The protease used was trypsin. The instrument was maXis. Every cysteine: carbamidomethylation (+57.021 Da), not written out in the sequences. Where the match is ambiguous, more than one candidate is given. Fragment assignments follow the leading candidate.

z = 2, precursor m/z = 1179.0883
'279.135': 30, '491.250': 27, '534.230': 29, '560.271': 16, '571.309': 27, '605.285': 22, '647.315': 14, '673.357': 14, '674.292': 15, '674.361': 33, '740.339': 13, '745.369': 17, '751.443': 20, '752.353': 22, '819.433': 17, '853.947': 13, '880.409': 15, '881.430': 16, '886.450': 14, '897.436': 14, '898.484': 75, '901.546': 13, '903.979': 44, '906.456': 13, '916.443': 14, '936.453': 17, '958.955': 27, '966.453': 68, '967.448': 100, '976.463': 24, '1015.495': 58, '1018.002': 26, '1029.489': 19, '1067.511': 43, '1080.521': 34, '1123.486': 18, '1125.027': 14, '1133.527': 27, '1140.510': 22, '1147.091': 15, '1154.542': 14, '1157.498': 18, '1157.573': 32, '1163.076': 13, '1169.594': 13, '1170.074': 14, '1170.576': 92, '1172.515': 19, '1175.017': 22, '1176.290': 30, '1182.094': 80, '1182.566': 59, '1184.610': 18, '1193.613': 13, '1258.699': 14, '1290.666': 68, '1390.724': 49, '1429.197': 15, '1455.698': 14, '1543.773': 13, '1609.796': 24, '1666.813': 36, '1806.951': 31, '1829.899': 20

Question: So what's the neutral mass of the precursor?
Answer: The value is 2356.162 Da, the product of (m/z − 1.00728) and 2.

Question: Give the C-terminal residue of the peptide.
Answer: Lysine (K)

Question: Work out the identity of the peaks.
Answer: 491.250 (y(4)) | 605.285 (y(5)) | 752.353 (y(6)) | 880.409 (y(7)) | 967.448 (y(8)) | 1080.521 (y(9)) | 1193.613 (y(10)) | 1290.666 (y(11)) | 1609.796 (y(14)) | 1666.813 (y(15)) | 1829.899 (y(16)) | 958.955 (y(17)(2+)) | 1015.495 (y(18)(2+)) | 819.433 (b(8)) | 966.453 (b(9)) | 1067.511 (b(10)) | 1390.724 (b(13)) | 673.357 (b(6)-H2O) | 1147.091 (precursor-CH4SO(2+)) | 1170.074 (precursor-H2O(2+)) | 1170.576 (precursor-NH3(2+))

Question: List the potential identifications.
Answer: DLVLSYGAM(ox)TPLLSQFNENTK (0.99)